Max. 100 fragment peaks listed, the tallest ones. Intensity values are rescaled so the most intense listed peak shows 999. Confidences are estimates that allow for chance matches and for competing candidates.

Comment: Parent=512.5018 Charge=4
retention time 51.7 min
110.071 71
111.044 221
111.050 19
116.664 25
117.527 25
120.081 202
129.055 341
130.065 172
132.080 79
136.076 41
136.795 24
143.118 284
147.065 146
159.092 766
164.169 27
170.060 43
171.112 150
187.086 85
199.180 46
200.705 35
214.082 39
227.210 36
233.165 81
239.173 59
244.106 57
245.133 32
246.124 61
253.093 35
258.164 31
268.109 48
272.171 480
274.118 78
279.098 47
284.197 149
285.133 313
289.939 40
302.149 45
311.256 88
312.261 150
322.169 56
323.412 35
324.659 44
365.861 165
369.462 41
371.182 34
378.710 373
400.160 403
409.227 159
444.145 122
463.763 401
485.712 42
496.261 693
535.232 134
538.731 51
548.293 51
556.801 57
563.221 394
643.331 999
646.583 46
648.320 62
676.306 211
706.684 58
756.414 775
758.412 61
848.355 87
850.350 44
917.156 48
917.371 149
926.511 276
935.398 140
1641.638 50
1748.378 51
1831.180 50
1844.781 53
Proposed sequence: YLENYFSMKDLFSYVK
Assignment confidence: 60%
Not ruled out: nothing close
Marked peaks:
120.081,Imm-F
136.076,Imm-Y
556.801,y9-H2O^2

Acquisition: Taxonomy: Homo sapiens. Fragmentation method: HCD.